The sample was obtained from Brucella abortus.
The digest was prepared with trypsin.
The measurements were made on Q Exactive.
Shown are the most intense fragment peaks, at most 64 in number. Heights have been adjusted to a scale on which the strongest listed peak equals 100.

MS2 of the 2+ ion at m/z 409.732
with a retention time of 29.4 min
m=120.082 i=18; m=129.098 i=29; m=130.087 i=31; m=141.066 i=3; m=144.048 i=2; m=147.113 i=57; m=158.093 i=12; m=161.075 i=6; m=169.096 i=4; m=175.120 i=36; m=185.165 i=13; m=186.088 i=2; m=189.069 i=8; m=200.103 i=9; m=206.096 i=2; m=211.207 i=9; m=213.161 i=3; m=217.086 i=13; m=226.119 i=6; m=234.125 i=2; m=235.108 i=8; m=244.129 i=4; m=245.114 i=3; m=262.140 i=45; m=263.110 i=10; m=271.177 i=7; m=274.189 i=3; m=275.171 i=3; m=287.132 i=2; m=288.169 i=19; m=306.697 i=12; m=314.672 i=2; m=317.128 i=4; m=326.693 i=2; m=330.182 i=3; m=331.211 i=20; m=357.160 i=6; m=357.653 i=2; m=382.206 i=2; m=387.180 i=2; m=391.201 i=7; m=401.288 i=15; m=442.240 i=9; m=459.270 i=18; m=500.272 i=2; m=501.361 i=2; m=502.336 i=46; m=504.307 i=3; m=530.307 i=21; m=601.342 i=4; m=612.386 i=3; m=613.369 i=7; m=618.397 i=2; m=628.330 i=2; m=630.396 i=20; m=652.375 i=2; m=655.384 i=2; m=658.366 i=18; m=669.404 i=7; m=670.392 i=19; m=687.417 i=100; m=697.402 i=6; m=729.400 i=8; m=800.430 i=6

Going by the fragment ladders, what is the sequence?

Precursor record: m/z 409.732 | charge 2+ | neutral mass 817.449 Da.

With water plus a proton (19.018) as the starting point, the y ladder from the C-terminus reads:
y1 175.120: +156.102 = R
y3 401.288: +226.168 = a mass that would fit L/I + L/I
y4 502.336: +101.048 = T
y5 630.396: +128.060 = Q
y6 687.417: +57.021 = G
Remainder from the last y ion to MH+: 131.04 = M

b series, read from the N-terminus, starting from a proton (1.007):
b2 189.069: +188.062 = possibly G + M, or S + T
b3 317.128: +128.059 = Q

The steps fix MGQT<226.168>R, where a mass stands for residues that they leave open.

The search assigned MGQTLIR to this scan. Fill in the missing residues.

The gap of 226.168 is LI, calculated 226.168.
The whole peptide comes to 817.448 Da, against 817.449 measured.

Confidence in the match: confident
Explained peaks: 158.093 -> y_1-NH3, 161.075 -> a_2, 175.120 -> y_1, 186.088 -> internal GQ, 189.069 -> b_2, 271.177 -> y_2-NH3, 306.697 -> y_5-H2O^2, 317.128 -> b_3, 401.288 -> y_3, 502.336 -> y_4, 612.386 -> y_5-H2O, 613.369 -> y_5-NH3, 630.396 -> y_5, 669.404 -> y_6-H2O, 670.392 -> y_6-NH3, 687.417 -> y_6
Probable co-eluting peptide: LVTDAAGAAQGVR, 3+, precursor 410.23. Ions: 213.161 -> b_2, 274.189 -> y_2, 331.211 -> y_3, 459.270 -> y_4, 500.272 -> b_5, 530.307 -> y_5, 601.342 -> y_6, 628.330 -> b_7, 658.366 -> y_7, 729.400 -> y_8